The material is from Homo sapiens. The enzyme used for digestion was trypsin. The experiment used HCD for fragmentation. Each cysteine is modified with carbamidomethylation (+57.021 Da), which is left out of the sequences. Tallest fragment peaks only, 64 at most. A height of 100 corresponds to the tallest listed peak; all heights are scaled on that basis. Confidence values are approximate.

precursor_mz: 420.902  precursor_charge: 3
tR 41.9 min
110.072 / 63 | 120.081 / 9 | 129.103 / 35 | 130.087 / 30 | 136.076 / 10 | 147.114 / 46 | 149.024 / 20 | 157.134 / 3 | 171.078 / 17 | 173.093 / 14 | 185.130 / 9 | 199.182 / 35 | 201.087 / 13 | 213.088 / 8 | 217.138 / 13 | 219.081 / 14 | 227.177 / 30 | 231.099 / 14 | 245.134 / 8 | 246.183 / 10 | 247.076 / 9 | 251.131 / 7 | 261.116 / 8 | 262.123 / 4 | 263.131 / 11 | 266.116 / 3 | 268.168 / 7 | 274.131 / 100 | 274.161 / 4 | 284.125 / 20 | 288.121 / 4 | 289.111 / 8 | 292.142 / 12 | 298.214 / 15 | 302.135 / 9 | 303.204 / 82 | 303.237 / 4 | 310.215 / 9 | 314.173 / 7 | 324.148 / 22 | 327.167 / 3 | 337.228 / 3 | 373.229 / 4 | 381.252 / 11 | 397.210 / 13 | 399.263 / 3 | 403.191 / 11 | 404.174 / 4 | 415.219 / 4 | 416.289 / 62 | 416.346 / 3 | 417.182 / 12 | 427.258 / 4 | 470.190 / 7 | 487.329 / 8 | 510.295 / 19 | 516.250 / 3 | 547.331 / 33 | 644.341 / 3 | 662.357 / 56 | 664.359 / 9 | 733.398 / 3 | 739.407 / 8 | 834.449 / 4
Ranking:
  LLAETADMIGVK: near certain, 99%
Chemical formula: C55H97N13O18S
Explained intensity: 61%
Backbone bonds with an ion: 10 of 11
Source protein: Calcium-binding protein 1 (CABP1, Q9NZU7)
Location: 294-305
Species: Homo sapiens
Observed mass: 1259.684 Da
Order not fixed by the main ion series: none
Peaks accounted for: [(129.103, "y1-H2O"), (130.087, "y1-NH3"), (147.114, "y1"), (157.134, "LA-CO internal"), (173.093, "TA internal"), (185.130, "LA internal"), (199.182, "a2"), (201.087, "AE internal"), (213.088, "ET-H2O internal"), (217.138, "MI-CO internal"), (219.081, "DM-CO internal"), (227.177, "b2"), (231.099, "ET internal"), (245.134, "MI internal"), (246.183, "y2"), (247.076, "DM internal"), (284.125, "AET-H2O internal"), (288.121, "TAD internal"), (298.214, "b3"), (302.135, "AET internal"), (303.204, "y3"), (314.173, "LAE internal"), (399.263, "y4-NH3"), (415.219, "LAET internal"), (416.289, "y4"), (417.182, "DMIG internal"), (427.258, "b4"), (510.295, "b5-H2O"), (547.331, "y5"), (644.341, "y6-H2O"), (662.357, "y6"), (733.398, "y7"), (834.449, "y8")]